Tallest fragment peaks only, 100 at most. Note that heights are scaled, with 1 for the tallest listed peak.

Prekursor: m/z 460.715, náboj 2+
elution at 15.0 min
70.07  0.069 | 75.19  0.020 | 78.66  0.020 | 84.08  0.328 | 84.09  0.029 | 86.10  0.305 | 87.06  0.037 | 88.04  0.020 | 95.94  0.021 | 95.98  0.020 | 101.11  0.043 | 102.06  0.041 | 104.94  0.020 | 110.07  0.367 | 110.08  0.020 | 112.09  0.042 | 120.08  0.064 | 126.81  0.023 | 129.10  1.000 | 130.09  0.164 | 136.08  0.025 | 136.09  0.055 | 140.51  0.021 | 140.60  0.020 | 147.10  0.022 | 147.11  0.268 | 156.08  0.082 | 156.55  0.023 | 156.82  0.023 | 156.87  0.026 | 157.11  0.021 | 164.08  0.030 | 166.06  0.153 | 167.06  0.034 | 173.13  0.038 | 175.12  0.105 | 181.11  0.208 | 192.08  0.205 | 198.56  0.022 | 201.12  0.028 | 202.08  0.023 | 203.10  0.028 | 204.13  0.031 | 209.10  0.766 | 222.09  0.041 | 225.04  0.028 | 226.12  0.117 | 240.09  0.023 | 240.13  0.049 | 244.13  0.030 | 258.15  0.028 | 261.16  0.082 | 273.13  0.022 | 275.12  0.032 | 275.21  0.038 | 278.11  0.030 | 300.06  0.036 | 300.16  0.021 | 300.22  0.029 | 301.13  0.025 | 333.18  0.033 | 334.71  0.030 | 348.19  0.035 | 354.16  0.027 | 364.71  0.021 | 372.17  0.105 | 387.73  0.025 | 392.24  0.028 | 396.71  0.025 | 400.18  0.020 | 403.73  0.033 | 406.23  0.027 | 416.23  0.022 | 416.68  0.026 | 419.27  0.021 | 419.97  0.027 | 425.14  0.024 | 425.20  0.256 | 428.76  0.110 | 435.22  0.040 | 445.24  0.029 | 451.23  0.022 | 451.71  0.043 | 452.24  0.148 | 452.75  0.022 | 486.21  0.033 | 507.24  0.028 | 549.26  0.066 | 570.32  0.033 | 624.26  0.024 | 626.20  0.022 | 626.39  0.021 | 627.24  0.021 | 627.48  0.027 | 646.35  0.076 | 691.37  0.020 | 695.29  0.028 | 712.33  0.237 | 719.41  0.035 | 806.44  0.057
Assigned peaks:
m/z 129.10: y1-H2O
m/z 209.10: b2
m/z 110.07: imm H
m/z 84.08: imm K-NH3
m/z 147.11: y1
m/z 425.20: y7^2
m/z 712.33: y6
m/z 181.11: a2
m/z 130.09: y1-NH3
m/z 372.17: b3
m/z 261.16: y2
m/z 549.26: y5
m/z 101.11: imm K
m/z 451.71: parent-H2O^2
m/z 435.22: y4
m/z 87.06: imm N
m/z 348.19: y3
m/z 486.21: b4
m/z 244.13: y2-NH3
m/z 354.16: b3-H2O
m/z 416.68: y7-NH3^2
m/z 136.08: imm Y
Plausible peptides:
  AHYNSSNK (prob. 99%)
Modified residues: none
Chemical formula: C38H57N13O14
Bonds covered: 7 of 7
Species: Homo sapiens
Neutral mass: 919.415 Da
Order not fixed by the main ion series: none

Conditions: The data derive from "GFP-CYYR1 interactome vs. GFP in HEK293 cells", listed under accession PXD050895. The sample derives from Homo sapiens. Sample details: strain: HEK293; material: cell lysate; extract: GFP-Trap affinity pull-down. The proteins underwent trypsin digestion. The instrument in this experiment was Q Exactive HF-X; ions were fragmented by HCD.